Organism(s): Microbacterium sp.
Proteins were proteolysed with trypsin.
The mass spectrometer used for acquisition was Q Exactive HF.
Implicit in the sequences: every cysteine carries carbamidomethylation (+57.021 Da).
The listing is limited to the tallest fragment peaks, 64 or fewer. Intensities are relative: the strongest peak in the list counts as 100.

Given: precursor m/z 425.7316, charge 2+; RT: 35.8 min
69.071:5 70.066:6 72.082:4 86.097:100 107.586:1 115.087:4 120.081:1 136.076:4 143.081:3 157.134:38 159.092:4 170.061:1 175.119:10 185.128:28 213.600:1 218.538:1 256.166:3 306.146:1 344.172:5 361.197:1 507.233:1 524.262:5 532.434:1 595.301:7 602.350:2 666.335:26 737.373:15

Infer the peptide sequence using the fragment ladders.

Neutral precursor mass: 849.449 Da, from m/z 425.7316 at charge 2+.

y ions: C-terminus first, starting mass water plus a proton (19.018):
y1 175.119: +156.101 = R
y2 361.197: +186.078 = W
y3 524.262: +163.065 = Y
y4 595.301: +71.039 = A
y5 666.335: +71.034 = A
y6 737.373: +71.038 = A
The last y ion falls 113.08 short of MH+, which corresponds to L/I

Take a proton (1.007) as the start and read the b series from the N-terminus:
b2 185.128: +184.121 = a gap (could be A + L/I, in either order)
b3 256.166: +71.038 = A

Matched to IAAAYWR, 849.450 Da calc. These steps cannot tell L from I.

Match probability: 0.99
Interpreted peaks: 86.10 = immonium L/I, 115.09 = internal AA-28, 136.08 = immonium Y, 143.08 = internal AA, 157.13 = a2, 159.09 = immonium W, 175.12 = y1, 185.13 = b2, 256.17 = b3, 306.15 = internal AAY, 344.17 = y2-17, 361.20 = y2, 507.23 = y3-17, 524.26 = y3, 595.30 = y4, 666.34 = y5, 737.37 = y6